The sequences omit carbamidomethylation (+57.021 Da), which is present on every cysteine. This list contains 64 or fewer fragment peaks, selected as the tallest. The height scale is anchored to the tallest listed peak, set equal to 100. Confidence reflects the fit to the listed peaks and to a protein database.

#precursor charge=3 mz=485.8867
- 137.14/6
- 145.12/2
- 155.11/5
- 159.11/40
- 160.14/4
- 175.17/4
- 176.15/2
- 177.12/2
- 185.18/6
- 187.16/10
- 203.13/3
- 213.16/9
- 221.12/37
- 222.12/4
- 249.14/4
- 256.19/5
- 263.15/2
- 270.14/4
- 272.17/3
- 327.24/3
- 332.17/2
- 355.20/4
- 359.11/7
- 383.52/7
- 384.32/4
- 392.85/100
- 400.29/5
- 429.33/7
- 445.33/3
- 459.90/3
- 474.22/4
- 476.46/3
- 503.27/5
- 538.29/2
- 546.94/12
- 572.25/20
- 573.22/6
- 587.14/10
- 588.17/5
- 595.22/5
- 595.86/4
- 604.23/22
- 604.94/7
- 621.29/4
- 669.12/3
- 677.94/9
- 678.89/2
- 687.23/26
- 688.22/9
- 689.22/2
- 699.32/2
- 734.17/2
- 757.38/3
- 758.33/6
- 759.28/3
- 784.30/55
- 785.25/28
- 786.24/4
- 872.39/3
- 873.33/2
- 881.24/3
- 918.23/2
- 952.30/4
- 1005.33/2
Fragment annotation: y1 +K[Label:13C(6)15N(2)] at 155.11, y2 +T at 256.19, y3 +A at 327.24, y4 +F at 474.22, y5 +F at 621.29, y6 +H at 758.33, y7(2+) +C at 459.90, y8 +S at 1005.33, y8(2+) at 503.27, y9(2+) +S at 546.94, y11(2+) +FD at 677.94, b2 +TF at 249.14, b5 +DSS at 538.29, y1-H2O at 137.14, a2 at 221.12, y10(2+) or y5-NH3 at 604.23, y6 M+1 at 759.28
Call: TFDSSCHFFATK[Label:13C(6)15N(2)]
Conf.: 0.99
Close rivals: n/a
Monoisotopic mass: 1454.6380 Da; Cleavages seen: 11 of 11; Measured neutral mass: 1454.638 Da; Stretches of unproven order: none

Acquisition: Biological source: Sus scrofa domesticus. Conditions of this sample: material: articular cartilage explant; medium: SILAC DMEM with 10% dialyzed FBS, heavy arginine and lysine. Proteins were digested with trypsin. Instrument: Orbitrap Fusion Lumos (fragmentation by HCD). Fragment m/z values are accurate only to about 0.5.